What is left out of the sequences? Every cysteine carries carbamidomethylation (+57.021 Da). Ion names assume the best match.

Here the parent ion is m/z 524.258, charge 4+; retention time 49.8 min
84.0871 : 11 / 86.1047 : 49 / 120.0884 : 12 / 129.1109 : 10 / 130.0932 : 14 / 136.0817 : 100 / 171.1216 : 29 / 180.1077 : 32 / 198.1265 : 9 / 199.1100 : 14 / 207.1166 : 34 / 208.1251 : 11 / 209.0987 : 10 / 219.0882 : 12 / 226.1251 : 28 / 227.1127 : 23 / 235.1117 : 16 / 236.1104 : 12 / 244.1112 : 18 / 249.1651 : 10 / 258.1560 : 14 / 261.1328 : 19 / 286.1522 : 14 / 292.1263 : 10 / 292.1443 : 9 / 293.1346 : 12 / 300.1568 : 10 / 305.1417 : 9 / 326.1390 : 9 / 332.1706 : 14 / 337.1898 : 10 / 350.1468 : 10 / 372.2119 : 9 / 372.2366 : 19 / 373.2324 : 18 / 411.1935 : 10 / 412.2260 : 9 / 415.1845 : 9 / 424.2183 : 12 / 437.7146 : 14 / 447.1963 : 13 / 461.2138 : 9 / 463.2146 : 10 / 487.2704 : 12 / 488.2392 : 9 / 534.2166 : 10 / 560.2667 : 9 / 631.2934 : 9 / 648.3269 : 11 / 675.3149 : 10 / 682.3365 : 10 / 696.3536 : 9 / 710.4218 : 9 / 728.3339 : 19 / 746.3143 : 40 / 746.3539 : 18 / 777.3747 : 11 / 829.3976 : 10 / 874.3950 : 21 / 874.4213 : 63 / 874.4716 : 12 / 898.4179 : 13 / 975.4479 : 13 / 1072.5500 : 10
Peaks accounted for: y5 (648.3269) | y6 (777.3747) | y7 (874.4213) | y7^2 (437.7146) | y7^3 (292.1443) | y8 (975.4479) | y8^2 (488.2392) | y9 (1072.5500) | b2 (261.1328) | b3 (332.1706) | b4 (461.2138) | b5 (560.2667) | b6 (675.3149) | b7 (746.3539) | y5-NH3 (631.2934) | b7-CH4SO (682.3365) | b7-H2O (728.3339) | internal AEV (300.1568) | internal AEVD (415.1845) | internal M[Oxidation]AEV (447.1963) | internal DAYI (463.2146) | immonium R (129.1109)
Shortlist:
* LM[Oxidation]AEVDAYIPTPERDTEK | confident, 99%
Modifications: oxidation on M2 | Molecular formula: C90H144N22O33S | Calculated mass: 2092.9987 Da | Backbone bonds with an ion: 11 of 17 | Source protein: Elongation factor Tu (tuf, P56003) | Protein positions: 197-214 | Species: Helicobacter pylori | Precursor neutral mass: 2093.003 Da | Residues whose order the peaks leave open: L1-M2, Y8-I9, R14-K18

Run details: Proteolysis was carried out with trypsin.